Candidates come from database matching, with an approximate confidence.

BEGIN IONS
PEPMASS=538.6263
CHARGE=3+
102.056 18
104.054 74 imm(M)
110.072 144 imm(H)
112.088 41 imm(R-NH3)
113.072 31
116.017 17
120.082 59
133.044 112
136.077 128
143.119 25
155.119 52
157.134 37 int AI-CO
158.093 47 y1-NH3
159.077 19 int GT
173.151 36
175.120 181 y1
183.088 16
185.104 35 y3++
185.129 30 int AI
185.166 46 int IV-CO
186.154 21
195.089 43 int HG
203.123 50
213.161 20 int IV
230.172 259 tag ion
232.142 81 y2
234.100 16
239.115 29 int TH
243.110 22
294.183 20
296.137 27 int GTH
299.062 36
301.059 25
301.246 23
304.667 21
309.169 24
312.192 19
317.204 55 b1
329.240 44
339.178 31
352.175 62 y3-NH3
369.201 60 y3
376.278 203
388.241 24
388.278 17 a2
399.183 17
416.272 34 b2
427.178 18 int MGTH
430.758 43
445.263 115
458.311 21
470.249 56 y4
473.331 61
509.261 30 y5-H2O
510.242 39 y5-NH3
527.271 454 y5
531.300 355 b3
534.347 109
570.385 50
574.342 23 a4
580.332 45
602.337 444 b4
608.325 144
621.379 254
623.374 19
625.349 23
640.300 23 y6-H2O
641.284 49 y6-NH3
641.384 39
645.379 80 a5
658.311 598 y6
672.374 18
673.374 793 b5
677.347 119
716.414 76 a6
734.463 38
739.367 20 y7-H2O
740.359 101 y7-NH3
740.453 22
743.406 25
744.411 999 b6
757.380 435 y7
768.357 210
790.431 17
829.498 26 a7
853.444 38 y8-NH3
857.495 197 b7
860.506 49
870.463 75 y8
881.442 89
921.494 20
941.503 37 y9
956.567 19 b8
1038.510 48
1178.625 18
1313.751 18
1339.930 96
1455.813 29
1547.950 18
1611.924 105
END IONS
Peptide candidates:
- [TMT6plex]-SVDAAAIVMGTHGR 99%
Mods: a TMT 6/10/11-plex tag on the N-terminus | Formula: C65[13C]4H117N20[15N]O21S | Monoisotopic mass: 1612.8558 Da | Backbone bonds with an ion: 13 of 13 | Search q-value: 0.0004 | Residues the ladder does not order: none

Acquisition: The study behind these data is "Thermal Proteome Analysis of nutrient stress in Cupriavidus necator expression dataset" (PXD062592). This sample is of Cupriavidus necator H16 origin. Protease: trypsin. Run on Q Exactive. Processing: isotope clusters collapsed and converted to charge 1; other peaks left as measured.